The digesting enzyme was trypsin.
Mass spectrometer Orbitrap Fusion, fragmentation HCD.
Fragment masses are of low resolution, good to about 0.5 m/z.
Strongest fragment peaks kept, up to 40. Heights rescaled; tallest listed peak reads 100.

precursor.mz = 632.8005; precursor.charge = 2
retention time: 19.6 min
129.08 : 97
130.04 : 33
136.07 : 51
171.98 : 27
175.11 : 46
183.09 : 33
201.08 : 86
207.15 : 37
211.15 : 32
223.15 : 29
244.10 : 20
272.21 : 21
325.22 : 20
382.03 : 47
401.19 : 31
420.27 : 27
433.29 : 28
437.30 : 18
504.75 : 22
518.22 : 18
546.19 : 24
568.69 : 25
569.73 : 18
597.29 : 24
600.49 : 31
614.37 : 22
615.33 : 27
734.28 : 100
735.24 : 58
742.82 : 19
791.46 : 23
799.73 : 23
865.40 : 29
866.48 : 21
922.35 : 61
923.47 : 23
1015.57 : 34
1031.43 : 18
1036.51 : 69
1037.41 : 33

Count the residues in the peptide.
Peptide length = 12 residues.

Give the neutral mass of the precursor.
Using (m/z − 1.00728) × 2, the mass is 1263.586 Da.

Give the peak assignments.
175.11	y1
433.29	y4
546.19	y5
734.28	y7
865.40	y8
922.35	y9
1036.51	y10
568.69	y11(2+)
244.10	y2-H2O
211.15	b2-H2O
325.22	b3-H2O
382.03	b4-H2O
614.37	b6-H2O
201.08	a2
615.33	y6-H2O or b6-NH3
735.24	y7 iso1
923.47	y9 iso1
1037.41	y10 iso1

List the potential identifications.
EVNGMTSLNGSR
Estimated probability: 99%

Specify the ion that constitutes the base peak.
m/z 734.28 represents y7, namely the last 7 residues (TSLNGSR), charge 1+.

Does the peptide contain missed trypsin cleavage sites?
It has none.

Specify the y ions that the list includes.
y1, y4, y5, y7, y8, y9, y10 and y11.

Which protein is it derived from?
Ubiquitin-like modifier-activating enzyme 6 (uba6.L, A0A8J1MZ58), residues 226 to 237; it is shared, with other genes numbering 1.